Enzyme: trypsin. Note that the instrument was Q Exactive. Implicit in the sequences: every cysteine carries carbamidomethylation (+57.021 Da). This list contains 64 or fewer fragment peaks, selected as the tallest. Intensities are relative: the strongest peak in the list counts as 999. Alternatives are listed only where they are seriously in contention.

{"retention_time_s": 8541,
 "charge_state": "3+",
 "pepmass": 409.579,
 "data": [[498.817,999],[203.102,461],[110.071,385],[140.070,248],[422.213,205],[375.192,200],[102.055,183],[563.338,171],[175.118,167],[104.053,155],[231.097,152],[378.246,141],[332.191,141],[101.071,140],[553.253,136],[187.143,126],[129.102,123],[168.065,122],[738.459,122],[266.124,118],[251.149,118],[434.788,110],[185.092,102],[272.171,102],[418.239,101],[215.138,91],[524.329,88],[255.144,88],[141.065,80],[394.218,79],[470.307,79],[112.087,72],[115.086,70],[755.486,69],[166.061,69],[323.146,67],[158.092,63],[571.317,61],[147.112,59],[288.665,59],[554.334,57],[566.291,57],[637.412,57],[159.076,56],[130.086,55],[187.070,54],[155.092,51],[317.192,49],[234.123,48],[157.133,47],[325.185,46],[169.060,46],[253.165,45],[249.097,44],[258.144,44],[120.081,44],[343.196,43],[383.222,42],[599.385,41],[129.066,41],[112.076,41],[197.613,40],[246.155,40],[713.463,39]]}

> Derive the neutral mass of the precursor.
That works out to 1225.715 Da: (m/z − 1.00728) × 3.

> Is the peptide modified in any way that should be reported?
No reportable modification.

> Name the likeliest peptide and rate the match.
TEGAITIIRPR - 99%

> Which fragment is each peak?
int(GA-CO) (101.071) | imm(E) (102.055) | imm(R-NH3) (112.087) | int(GA) (129.066) | y1-NH3 (158.092) | int(EG-CO) (159.076) | int(EG-H2O) (169.060) | y1 (175.118) | int(EG) (187.070) | int(IT-CO) (187.143) | a2 (203.102) | int(IT) (215.138) | b2 (231.097) | y2-NH3 (255.144) | y2 (272.171) | int(GAIT) (343.196) | y6²⁺ (378.246) | y7²⁺ (434.788) | y8²⁺ (470.307) | y9²⁺ (498.817) | y4-NH3 (524.329) | y10-H2O²⁺ (554.334) | y10²⁺ (563.338) | y5-NH3 (637.412) | y6-NH3 (738.459) | y6 (755.486)